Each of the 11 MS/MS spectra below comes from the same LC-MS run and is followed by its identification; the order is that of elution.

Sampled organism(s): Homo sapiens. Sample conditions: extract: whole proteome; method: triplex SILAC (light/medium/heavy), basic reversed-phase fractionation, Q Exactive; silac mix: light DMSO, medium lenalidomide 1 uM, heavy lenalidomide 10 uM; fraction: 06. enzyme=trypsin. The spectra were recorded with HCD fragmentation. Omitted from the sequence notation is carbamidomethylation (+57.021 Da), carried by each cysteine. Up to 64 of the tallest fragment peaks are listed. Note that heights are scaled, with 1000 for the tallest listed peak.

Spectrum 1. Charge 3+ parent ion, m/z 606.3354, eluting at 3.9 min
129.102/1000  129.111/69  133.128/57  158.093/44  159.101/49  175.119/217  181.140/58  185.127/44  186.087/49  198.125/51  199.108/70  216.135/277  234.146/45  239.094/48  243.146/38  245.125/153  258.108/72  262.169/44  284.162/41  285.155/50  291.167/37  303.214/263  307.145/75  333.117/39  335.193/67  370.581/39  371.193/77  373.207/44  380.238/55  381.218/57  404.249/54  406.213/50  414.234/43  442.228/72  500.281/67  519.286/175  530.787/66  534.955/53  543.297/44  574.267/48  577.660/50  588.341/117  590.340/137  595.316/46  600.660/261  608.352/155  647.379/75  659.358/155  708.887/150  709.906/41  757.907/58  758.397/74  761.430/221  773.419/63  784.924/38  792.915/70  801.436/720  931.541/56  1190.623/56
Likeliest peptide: SKGQVKEEGINKSEKR (0.99)
Molecular formula: C75H133N25O27; Source protein: Poly [ADP-ribose] polymerase 1 (PARP1, P09874)
Matched peaks: y1-NH3 = 158.093; y1 = 175.119; int. GQ = 186.087; b2-H2O = 198.125; b2-NH3 = 199.108; b2 = 216.135; int. NK = 243.146; int. GQV = 285.155; y2 = 303.214; y6++ = 381.218; b5 = 500.281; y4 = 519.286; y9++ = 530.787; y10++ = 595.316; precursor-NH3+++ = 600.660; y5 = 647.379; y11++ = 659.358; y12++ = 708.887; b14++ = 757.907; y6 = 761.430; y14-NH3++ = 792.915; y14++ = 801.436; y8 = 931.541

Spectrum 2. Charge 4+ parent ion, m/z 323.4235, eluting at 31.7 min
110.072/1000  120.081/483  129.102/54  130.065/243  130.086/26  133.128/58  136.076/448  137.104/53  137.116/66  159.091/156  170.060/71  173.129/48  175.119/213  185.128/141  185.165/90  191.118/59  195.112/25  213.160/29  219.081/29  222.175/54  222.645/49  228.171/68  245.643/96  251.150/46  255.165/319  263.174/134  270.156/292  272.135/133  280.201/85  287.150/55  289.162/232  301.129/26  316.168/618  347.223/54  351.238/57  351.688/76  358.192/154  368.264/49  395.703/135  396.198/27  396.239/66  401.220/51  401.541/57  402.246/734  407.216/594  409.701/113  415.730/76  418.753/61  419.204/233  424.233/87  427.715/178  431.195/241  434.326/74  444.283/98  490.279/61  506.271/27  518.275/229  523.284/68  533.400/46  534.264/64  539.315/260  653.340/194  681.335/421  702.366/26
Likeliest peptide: AFRDVYHLNR (0.99)
Molecular formula: C58H87N19O15
Matched peaks: imm(H) = 110.072; imm(F) = 120.081; imm(Y) = 136.076; y1 = 175.119; a2 = 191.118; int. HL = 251.150; y4++ = 270.156; y2-NH3 = 272.135; y2 = 289.162; int. YH = 301.129; a3 = 347.223; y5++ = 351.688; y8+++ = 358.192; y6++ = 401.220; y3 = 402.246; y9+++ = 407.216; int. FRD = 419.204; int. FRDV = 518.275; int. RDVY = 534.264; y5 = 702.366

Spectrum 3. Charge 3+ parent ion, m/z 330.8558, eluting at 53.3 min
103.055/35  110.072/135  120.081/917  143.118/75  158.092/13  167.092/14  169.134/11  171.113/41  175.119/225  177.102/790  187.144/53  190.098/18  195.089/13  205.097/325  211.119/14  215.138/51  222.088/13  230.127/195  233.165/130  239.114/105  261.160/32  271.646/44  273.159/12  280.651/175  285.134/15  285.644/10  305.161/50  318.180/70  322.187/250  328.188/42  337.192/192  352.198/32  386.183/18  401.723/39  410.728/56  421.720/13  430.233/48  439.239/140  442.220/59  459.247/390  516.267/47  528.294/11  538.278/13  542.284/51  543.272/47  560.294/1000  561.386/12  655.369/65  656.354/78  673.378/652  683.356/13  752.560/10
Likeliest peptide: LGFLTHFR (0.99)
Molecular formula: C48H71N13O10; Source protein: NLR family CARD domain-containing protein 3 (NLRC3, Q7RTR2)
Matched peaks: imm(H) = 110.072; imm(F) = 120.081; a2 = 143.118; y1-NH3 = 158.092; b2 = 171.113; y1 = 175.119; int. GF-CO = 177.102; int. LT-CO = 187.144; int. GF = 205.097; int. TH-CO = 211.119; int. LT = 215.138; y3++ = 230.127; int. FL-CO = 233.165; int. TH = 239.114; int. FL = 261.160; y4-H2O++ = 271.646; y4++ = 280.651; int. HF = 285.134; y2-NH3 = 305.161; b3 = 318.180; y2 = 322.187; y5-H2O++ = 328.188; y5++ = 337.192; int. LTH = 352.198; int. THF = 386.183; y6-H2O++ = 401.723; y6++ = 410.728; y7-H2O++ = 430.233; y7++ = 439.239; y3-NH3 = 442.220; y3 = 459.247; y4-H2O = 542.284; y4-NH3 = 543.272; y4 = 560.294; y5-H2O = 655.369; y5-NH3 = 656.354; y5 = 673.378

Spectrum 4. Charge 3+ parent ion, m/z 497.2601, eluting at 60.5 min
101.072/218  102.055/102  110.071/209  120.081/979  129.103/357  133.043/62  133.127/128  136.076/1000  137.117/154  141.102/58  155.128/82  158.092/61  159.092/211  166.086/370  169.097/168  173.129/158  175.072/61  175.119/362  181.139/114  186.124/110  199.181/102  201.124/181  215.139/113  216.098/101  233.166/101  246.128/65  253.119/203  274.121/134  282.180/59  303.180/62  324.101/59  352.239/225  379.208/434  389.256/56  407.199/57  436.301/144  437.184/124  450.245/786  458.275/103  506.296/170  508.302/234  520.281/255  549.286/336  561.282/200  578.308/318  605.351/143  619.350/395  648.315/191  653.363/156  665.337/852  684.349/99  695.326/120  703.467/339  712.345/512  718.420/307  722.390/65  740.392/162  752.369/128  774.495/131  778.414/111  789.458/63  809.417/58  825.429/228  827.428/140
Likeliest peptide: KFLCYLSQAGFR (0.99)
Molecular formula: C69H104N18O17S; Source protein: tRNA (guanine(27)-N(2))-dimethyltransferase (TRMT1L, Q7Z2T5)
Matched peaks: imm(Q) = 101.072; imm(F) = 120.081; imm(C(cam)) = 133.043; imm(Y) = 136.076; y1-NH3 = 158.092; int. LS-CO = 173.129; y1 = 175.119; b3-H2O++ = 186.124; int. LS = 201.124; int. SQ = 216.098; int. LC-CO = 246.128; int. LC = 274.121; int. CY = 324.101; y3 = 379.208; b3 = 389.256; int. LCY = 437.184; y4 = 450.245; b4 = 549.286; y5-NH3 = 561.282; y5 = 578.308; y6-NH3 = 648.315; y6 = 665.337; a5 = 684.349; b5-NH3 = 695.326; b5 = 712.345; y7 = 778.414; b6 = 825.429

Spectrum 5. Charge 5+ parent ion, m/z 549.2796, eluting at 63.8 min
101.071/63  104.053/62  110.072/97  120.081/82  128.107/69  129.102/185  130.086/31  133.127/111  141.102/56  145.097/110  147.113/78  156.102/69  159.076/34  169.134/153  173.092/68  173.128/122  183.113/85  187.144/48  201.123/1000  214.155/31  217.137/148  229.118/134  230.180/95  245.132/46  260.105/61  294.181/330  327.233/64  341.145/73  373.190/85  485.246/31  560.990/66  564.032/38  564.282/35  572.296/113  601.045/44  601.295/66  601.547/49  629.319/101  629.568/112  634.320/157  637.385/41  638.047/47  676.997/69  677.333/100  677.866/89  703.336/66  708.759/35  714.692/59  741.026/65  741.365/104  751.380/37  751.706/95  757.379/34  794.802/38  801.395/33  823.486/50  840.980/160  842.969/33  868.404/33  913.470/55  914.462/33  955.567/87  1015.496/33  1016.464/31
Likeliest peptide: DILMQIGKQEDEKVVNMHPQDFK (0.90)
Molecular formula: C119H192N32O38S2; Source protein: Dimethyladenosine transferase 2, mitochondrial (TFB2M, Q9H5Q4)
Matched peaks: imm(Q) = 101.071; imm(M) = 104.053; imm(H) = 110.072; imm(F) = 120.081; y1-H2O = 129.102; y1-NH3 = 130.086; y1 = 147.113; a2 = 201.123; b2 = 229.118; y2 = 294.181; int. PQD = 341.145; int. LMQ = 373.190; b5 = 601.295; y5 = 634.320; y17+++ = 676.997; y17+++ isotope = 677.333; y18+++ = 714.692; y19+++ = 757.379; y8 = 1016.464

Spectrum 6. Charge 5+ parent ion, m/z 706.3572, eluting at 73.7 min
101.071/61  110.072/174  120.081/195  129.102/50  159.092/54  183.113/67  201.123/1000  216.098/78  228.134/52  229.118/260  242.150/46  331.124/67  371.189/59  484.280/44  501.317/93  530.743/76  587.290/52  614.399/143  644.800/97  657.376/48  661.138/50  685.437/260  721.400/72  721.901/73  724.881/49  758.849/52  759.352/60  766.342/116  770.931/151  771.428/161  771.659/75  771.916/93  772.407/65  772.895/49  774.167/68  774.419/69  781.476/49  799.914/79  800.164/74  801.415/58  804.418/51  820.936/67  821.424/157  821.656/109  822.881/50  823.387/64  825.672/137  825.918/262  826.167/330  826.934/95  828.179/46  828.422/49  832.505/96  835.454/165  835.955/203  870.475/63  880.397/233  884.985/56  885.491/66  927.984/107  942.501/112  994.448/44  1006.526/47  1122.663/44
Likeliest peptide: DLSQDIHGHLGDIDQDVEVEKTNHFAIVNLR (0.90)
Molecular formula: C152H239N45O52; Source protein: Fanconi anemia group I protein (FANCI, Q9NVI1)
Matched peaks: imm(Q) = 101.071; imm(H) = 110.072; imm(F) = 120.081; a2 = 201.123; int. SQ = 216.098; int. NL = 228.134; b2 = 229.118; int. SQD = 331.124; y4-NH3 = 484.280; y4 = 501.317; b11++ = 587.290; y5 = 614.399; b12++ = 644.800; y6 = 685.437; y12++ = 721.400; y12++ isotope = 721.901; b14++ = 758.849; b14++ isotope = 759.352; y13++ = 770.931; y13++ isotope = 771.428; b15++ = 822.881; b15++ isotope = 823.387; y14-NH3++ = 826.934; y7 = 832.505; y14++ = 835.454; y14++ isotope = 835.955; b16++ = 880.397; y15++ = 884.985; y15++ isotope = 885.491; y16++ = 942.501; b18++ = 994.448; y17++ = 1006.526

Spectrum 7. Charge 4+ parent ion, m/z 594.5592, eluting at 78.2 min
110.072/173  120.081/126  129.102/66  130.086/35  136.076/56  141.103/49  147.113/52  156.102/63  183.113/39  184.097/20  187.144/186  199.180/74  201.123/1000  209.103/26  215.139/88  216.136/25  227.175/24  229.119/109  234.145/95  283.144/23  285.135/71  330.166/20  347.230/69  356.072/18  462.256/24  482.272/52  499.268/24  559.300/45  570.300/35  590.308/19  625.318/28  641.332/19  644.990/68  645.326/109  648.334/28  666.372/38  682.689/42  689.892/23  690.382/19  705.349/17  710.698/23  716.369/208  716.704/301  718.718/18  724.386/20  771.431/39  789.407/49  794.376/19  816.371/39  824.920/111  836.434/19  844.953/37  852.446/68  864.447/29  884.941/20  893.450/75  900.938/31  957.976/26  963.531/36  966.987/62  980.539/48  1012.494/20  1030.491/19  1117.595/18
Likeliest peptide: DITLFHAMDTLHKNIYDISK (0.99)
Molecular formula: C107H167N27O32S; Source protein: Metastasis-associated protein MTA1 (MTA1, Q13330)
Matched peaks: imm(H) = 110.072; imm(F) = 120.081; y1-H2O = 129.102; y1-NH3 = 130.086; imm(Y) = 136.076; y1 = 147.113; int. IT-CO = 187.144; a2 = 201.123; int. HA = 209.103; int. IT = 215.139; y2-H2O = 216.136; b2 = 229.119; y2 = 234.145; int. FH = 285.135; b3 = 330.166; y3 = 347.230; y4 = 462.256; int. TLFH = 499.268; y9++ = 559.300; y5 = 625.318; y16+++ = 644.990; y16+++ isotope = 645.326; y11++ = 666.372; y17+++ = 682.689; y18+++ = 716.369; y18+++ isotope = 716.704; y13++ = 789.407; y14++ = 824.920; y7 = 852.446; y15-NH3++ = 884.941; y15++ = 893.450; y16-H2O++ = 957.976; y16++ = 966.987; y8 = 980.539; y9 = 1117.595

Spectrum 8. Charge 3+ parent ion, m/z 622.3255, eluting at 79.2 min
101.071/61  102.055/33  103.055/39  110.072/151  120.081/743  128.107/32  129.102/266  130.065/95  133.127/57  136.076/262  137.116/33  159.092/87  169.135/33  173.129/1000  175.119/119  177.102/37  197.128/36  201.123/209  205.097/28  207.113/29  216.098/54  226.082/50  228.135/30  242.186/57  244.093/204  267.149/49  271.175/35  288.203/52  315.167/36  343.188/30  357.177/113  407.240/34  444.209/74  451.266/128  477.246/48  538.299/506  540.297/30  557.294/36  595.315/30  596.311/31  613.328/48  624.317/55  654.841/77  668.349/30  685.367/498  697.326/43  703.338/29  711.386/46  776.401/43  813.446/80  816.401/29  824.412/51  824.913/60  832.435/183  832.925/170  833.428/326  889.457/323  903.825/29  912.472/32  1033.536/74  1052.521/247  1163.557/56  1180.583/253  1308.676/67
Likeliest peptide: SLNELKQYGFFSYLR (0.99)
Molecular formula: C88H129N21O24; Source protein: Structural maintenance of chromosomes protein 5 (SMC5, Q8IY18)
Matched peaks: imm(Q) = 101.071; imm(E) = 102.055; imm(F) = 120.081; imm(Y) = 136.076; a2 = 173.129; y1 = 175.119; int. GF-CO = 177.102; b2 = 201.123; int. GF = 205.097; int. NE-CO = 216.098; int. NE-H2O = 226.082; int. LN = 228.135; int. LK = 242.186; int. NE = 244.093; y2-NH3 = 271.175; y2 = 288.203; b3 = 315.167; y5++ = 343.188; int. LNE = 357.177; b4 = 444.209; y3 = 451.266; int. KQYG = 477.246; y4 = 538.299; b5 = 557.294; y10++ = 654.841; y5 = 685.367; y11++ = 711.386; b7 = 813.446; y13-NH3++ = 824.412; y13-NH3++ isotope = 824.913; y6 = 832.435; y13++ = 832.925; y13++ isotope = 833.428; y7 = 889.457; b9 = 1033.536; y8 = 1052.521; y10 = 1308.676

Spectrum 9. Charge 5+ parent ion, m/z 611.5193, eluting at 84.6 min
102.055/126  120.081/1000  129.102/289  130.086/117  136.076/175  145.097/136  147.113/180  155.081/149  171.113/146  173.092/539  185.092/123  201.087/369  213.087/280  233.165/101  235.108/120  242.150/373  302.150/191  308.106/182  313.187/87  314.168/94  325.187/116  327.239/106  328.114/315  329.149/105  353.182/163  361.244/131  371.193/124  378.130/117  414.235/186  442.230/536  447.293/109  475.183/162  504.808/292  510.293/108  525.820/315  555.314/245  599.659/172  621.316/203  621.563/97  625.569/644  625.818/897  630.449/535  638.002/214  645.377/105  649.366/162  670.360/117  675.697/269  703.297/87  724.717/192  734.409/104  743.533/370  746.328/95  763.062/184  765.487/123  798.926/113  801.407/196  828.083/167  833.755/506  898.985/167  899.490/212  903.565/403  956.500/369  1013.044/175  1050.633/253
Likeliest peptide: AELGALPDDFIDSLEKTDDDKYKITLK (0.99)
Molecular formula: C136H217N31O48; Source protein: Neurolysin, mitochondrial (NLN, Q9BYT8)
Matched peaks: imm(E) = 102.055; imm(F) = 120.081; y1-H2O = 129.102; y1-NH3 = 130.086; imm(Y) = 136.076; y1 = 147.113; int. LG = 171.113; a2 = 173.092; int. PD-CO = 185.092; b2 = 201.087; int. PD = 213.087; int. LGA = 242.150; b3 = 314.168; int. PDD = 328.114; b4-H2O = 353.182; y3 = 361.244; b4 = 371.193; int. DDF = 378.130; a5 = 414.235; b5 = 442.230; y7++ = 447.293; int. PDDF = 475.183; y8++ = 504.808; b6 = 555.314; y15+++ = 599.659; y16+++ = 638.002; y11++ = 670.360; y17+++ = 675.697; int. PDDFID = 703.297; y18+++ = 724.717; y12++ = 734.409; y19+++ = 763.062; y6 = 765.487; y13++ = 798.926; y20+++ = 801.407; y21+++ = 833.755; y15++ = 898.985; y15++ isotope = 899.490; y16++ = 956.500; y17++ = 1013.044

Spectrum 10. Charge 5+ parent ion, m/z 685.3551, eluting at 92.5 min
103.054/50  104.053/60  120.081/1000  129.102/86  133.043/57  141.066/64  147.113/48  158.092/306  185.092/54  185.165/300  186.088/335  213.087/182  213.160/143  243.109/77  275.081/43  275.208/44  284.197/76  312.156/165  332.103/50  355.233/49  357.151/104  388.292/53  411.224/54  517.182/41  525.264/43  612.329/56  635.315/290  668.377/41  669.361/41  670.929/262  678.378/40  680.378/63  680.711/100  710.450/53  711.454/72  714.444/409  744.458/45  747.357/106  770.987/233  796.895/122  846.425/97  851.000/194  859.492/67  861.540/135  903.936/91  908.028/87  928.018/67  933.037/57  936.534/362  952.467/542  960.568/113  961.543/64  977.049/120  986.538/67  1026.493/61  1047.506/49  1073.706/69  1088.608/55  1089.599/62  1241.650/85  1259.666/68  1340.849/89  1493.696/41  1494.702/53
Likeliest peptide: VIAAMTVGKDVSSLFPDVVNCMQTDNLELKK (0.98)
Molecular formula: C148H248N38O48S3; Source protein: AP-2 complex subunit beta (AP2B1, P63010)
Matched peaks: imm(M) = 104.053; imm(F) = 120.081; y1-H2O = 129.102; imm(C(cam)) = 133.043; y1 = 147.113; int. PD-CO = 185.092; a2 = 185.165; int. PD = 213.087; b2 = 213.160; int. NC = 275.081; y2 = 275.208; b3 = 284.197; int. PDV = 312.156; b4 = 355.233; y3 = 388.292; int. PDVV = 411.224; int. PDVVN = 525.264; y16+++ = 635.315; b7-H2O = 668.377; y6 = 744.458; y12++ = 747.357; y13++ = 796.895; y14++ = 846.425; y7 = 859.492; y15++ = 903.936; y16++ = 952.467; b10 = 986.538; b13-H2O = 1241.650; b13 = 1259.666; y12 = 1493.696; y12 isotope = 1494.702

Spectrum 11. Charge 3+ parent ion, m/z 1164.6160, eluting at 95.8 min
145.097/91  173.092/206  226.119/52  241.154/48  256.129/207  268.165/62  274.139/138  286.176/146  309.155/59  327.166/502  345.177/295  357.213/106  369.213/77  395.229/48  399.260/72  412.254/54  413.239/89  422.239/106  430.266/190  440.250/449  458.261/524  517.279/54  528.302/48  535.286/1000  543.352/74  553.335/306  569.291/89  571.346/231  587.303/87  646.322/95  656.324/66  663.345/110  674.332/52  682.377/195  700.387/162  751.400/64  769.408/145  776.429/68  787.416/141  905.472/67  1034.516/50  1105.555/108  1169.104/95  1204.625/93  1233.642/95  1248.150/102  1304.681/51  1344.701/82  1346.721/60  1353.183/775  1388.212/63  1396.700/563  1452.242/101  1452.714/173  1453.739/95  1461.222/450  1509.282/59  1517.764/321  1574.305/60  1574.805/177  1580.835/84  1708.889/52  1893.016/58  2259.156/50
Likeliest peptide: TATALLESPLSATVEDALQSFLKAEELQPGFSK (0.99)
Molecular formula: C156H251N37O53; Source protein: Regulator of microtubule dynamics protein 3 (RMDN3, Q96TC7)
Matched peaks: a2 = 145.097; b2 = 173.092; int. QP = 226.119; b3-H2O = 256.129; int. TAL-H2O = 268.165; b3 = 274.139; int. TAL = 286.176; b4-H2O = 327.166; b4 = 345.177; int. ATAL = 357.213; int. PLSA = 369.213; int. TALL = 399.260; a5 = 430.266; b5-H2O = 440.250; b5 = 458.261; y5-H2O = 517.279; y5 = 535.286; a6 = 543.352; b6-H2O = 553.335; b6 = 571.346; y6-NH3 = 646.322; y6 = 663.345; b7-H2O = 682.377; b7 = 700.387; b8-H2O = 769.408; y7 = 776.429; b8 = 787.416; y8 = 905.472; y9 = 1034.516; y10 = 1105.555; y21++ = 1169.104; y22++ = 1204.625; y11 = 1233.642; y23++ = 1248.150; y24++ = 1304.681; y25-NH3++ = 1344.701; y12 = 1346.721; y25++ = 1353.183; y26-NH3++ = 1388.212; y26++ = 1396.700; y27-H2O++ = 1452.242; y27-NH3++ = 1452.714; y27++ = 1461.222; y28-NH3++ = 1509.282; y28++ = 1517.764; y29++ = 1574.305; y29++ isotope = 1574.805; y14 = 1580.835; y15 = 1708.889; y17 = 1893.016; b22 = 2259.156